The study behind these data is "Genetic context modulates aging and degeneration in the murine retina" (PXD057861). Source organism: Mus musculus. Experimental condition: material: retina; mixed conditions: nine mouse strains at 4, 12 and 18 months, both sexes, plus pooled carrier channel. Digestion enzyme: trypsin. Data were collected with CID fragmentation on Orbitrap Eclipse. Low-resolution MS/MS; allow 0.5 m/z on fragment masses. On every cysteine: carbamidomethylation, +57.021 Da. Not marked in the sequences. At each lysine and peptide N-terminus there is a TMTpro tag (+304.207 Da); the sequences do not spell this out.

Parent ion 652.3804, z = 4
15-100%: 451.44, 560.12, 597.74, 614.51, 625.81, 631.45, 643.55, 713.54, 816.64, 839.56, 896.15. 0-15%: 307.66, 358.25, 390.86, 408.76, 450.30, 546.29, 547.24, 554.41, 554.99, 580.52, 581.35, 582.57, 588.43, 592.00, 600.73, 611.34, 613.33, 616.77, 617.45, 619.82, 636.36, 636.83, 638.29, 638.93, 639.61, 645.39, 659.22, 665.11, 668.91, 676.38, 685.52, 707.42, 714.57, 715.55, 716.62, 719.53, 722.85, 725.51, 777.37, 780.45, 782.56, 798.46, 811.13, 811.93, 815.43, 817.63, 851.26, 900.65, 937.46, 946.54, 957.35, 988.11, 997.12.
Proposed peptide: NKQELDINNITTYK
Est. probability: 99%
Modified residues: only the fixed ones | Elemental formula: C97[13C]21H195N23[15N]6O35 | Cleavages seen: 8 of 13 | Protein match: Calbindin (Calb1, P12658) | Neutral mass: 2605.492 Da | Order not fixed by the main ion series: N1-D6
Assignments: y1 at 451.44; b10 2+ at 896.15; y2 at 614.51; b9 2+ at 839.56; y4 at 816.64; y3 at 715.55; y4 2+ at 408.76; b12-H2O 2+ at 988.11; b6 2+ at 668.91; b7 2+ at 725.51; b8 2+ at 782.56; b12 2+ at 997.12; y4 isotope at 817.63; y3 isotope at 716.62